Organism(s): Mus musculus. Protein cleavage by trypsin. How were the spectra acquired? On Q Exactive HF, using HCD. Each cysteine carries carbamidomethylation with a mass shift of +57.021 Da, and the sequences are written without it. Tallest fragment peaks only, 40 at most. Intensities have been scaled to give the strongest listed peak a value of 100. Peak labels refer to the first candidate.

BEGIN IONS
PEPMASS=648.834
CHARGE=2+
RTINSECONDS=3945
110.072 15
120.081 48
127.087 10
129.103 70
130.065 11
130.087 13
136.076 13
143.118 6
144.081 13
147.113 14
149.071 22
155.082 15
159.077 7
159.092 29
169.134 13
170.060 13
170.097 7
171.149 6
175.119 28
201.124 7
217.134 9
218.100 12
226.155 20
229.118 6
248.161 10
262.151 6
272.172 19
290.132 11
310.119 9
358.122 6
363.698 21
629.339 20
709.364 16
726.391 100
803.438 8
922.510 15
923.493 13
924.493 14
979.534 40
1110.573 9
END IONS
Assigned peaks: {"175.119": "y1", "629.339": "y6", "726.391": "y7", "363.698": "y7(2+)", "922.510": "y9", "979.534": "y10", "1110.573": "y11", "709.364": "y7-NH3", "290.132": "a2", "159.092": "imm W"}
Candidate peptides: {"WMGPVPPTANAR": 0.99}
Mods: none; Formula: C58H89N17O15S; Monoisotopic mass: 1295.6445 Da; Share of listed intensity explained: 40%; Bond coverage: 6 of 11; Source protein: Glutathione S-transferase kappa 1 (Gstk1, Q9DCM2); Protein positions: 214-225; Protein's organism: Mus musculus; Neutral mass: 1295.653 Da; Residues the ladder does not order: P4-V5, P7-A11